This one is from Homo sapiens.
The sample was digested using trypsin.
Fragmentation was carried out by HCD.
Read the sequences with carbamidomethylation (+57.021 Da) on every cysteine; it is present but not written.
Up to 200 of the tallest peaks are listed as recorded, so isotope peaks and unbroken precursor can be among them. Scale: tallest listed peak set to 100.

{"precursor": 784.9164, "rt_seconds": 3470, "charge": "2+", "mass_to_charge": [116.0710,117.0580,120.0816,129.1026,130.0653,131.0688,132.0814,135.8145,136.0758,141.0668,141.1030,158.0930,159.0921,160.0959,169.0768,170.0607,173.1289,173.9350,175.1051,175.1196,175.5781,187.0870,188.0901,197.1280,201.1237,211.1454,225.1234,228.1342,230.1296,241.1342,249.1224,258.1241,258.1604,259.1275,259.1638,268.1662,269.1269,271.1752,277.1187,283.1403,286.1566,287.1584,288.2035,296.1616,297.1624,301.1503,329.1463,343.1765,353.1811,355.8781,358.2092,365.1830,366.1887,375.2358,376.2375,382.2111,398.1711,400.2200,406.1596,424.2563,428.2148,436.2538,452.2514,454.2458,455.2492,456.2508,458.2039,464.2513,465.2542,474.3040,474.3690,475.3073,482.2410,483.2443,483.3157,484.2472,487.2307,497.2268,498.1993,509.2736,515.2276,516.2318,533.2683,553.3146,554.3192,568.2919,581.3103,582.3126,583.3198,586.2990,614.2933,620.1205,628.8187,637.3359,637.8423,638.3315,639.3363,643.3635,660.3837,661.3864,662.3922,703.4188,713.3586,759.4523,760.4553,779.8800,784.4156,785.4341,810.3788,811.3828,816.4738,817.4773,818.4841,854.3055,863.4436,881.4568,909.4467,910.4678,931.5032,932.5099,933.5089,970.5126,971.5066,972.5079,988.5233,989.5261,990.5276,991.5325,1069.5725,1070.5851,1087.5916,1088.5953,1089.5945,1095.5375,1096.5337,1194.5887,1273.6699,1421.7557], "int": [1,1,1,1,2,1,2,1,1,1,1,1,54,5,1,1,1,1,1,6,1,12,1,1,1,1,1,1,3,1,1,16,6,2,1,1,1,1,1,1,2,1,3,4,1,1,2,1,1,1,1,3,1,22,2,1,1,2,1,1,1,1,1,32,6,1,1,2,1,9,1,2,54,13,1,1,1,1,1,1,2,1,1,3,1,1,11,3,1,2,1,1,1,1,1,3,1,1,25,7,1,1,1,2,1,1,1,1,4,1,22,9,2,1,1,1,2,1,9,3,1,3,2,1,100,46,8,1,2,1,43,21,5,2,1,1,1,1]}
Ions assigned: y1 +R 175.1196 | y2 +I 288.2035 | y3 +S 375.2358 | y4 +V 474.3040 | y5 +W 660.3837 | y6 +V 759.4523 | y7 +G 816.4738 | y8 +D 931.5032 | y9 +G 988.5233 | y10 +V 1087.5916 | y11 +W 1273.6699 | y11(2+) 637.3359 | b2 +[Gln->pyro-Glu]-QL 225.1234 | b3 +A 296.1616 | b4 +W 482.2410 | b5 +V 581.3103 | b6 +G 638.3315 | b8 +DG 810.3788 | b9 +V 909.4467 | b10 +W 1095.5375 | b11 +V 1194.5887 | y1-NH3 158.0930 | y2-NH3 271.1752 | y3-NH3 358.2092 | y5-NH3 643.3635 | y9-H2O 970.5126 | y10-H2O 1069.5725 | a2 197.1280 | a3 268.1662 | a4 454.2458 | a5 553.3146 | a9 881.4568 | internal SI-CO 173.1289 | internal SI 201.1237 | internal AW-CO 230.1296 | internal AW 258.1241 | internal WV-CO 258.1604 | internal WV 286.1566 | internal VGDG 329.1463 | internal WVG 343.1765 | internal WVGD 458.2039 | Imm-W 159.0921 | Imm-W isotope 160.0959 | internal AW isotope 259.1275 | internal WV-CO isotope 259.1638 | internal WV isotope 287.1584 | b3 isotope 297.1624 | y3 isotope 376.2375 | a4 isotope 455.2492 | a4 2nd isotope 456.2508 | y4 isotope 475.3073 | b4 isotope 483.2443 | b4 2nd isotope 484.2472 | a5 isotope 554.3192 | b5 isotope 582.3126 | b5 2nd isotope 583.3198 | y11(2+) isotope 637.8423 | b6 isotope 639.3363 | y5 isotope 661.3864 | y5 2nd isotope 662.3922 | y6 isotope 760.4553 | b8 isotope 811.3828 | y7 isotope 817.4773 | y7 2nd isotope 818.4841 | y8 isotope 932.5099 | y8 2nd isotope 933.5089 | y9 isotope 989.5261 | y9 2nd isotope 990.5276 | y9 3rd isotope 991.5325 | y10-H2O isotope 1070.5851 | y10 isotope 1088.5953 | y10 2nd isotope 1089.5945 | b10 isotope 1096.5337
Candidates, best first:
- [Gln->pyro-Glu]-QLAWVGDGVWVSIR (99%)
Chemical formula: C74H109N19O19 | Calculated monoisotopic mass: 1567.8147 Da | Mass error: +2.3 ppm | Intensity explained: 92% | Bonds covered: 12 of 13 | Protein: C-Jun-amino-terminal kinase-interacting protein 4 (SPAG9, O60271) | Neutral mass: 1567.818 Da | Residues whose order the peaks leave open: Q1-L2